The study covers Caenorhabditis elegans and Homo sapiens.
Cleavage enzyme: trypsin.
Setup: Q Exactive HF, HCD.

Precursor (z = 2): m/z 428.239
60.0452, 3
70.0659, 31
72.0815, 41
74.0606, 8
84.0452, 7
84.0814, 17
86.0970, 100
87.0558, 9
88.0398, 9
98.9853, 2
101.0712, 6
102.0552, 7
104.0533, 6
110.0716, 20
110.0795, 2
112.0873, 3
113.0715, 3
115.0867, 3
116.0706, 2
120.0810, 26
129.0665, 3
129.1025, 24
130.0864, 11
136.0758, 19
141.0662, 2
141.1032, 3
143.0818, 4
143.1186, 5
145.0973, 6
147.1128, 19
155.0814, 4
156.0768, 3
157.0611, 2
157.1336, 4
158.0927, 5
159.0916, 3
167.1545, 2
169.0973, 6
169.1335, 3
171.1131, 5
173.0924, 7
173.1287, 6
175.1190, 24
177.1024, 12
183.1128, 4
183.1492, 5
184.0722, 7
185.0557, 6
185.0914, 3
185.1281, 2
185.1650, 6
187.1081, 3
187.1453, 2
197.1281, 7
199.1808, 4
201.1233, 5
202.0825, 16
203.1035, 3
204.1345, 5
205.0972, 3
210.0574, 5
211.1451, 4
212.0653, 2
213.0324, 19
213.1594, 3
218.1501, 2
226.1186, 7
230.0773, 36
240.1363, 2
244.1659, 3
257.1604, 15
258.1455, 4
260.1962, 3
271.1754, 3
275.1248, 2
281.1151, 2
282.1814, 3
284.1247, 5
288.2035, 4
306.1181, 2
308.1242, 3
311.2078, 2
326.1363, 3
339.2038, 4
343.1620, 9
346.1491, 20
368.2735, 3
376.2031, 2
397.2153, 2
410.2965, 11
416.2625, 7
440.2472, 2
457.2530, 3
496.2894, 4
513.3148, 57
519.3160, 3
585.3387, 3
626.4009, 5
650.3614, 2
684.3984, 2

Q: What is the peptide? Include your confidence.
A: NDLPGALR, strong

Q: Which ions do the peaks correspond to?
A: [(175.12, "y1"), (288.20, "y2"), (416.26, "y4"), (513.31, "y5"), (257.16, "y5(2+)"), (626.40, "y6"), (230.08, "b2"), (343.16, "b3"), (158.09, "y1-NH3"), (271.18, "y2-NH3"), (496.29, "y5-NH3"), (212.07, "b2-H2O"), (326.14, "b3-NH3"), (87.06, "a1"), (202.08, "a2"), (226.12, "internal PGA"), (339.20, "internal LPGA"), (70.07, "P immonium"), (86.10, "L/I immonium"), (88.04, "D immonium"), (112.09, "R-NH3 immonium")]

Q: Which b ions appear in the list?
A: b2 and b3.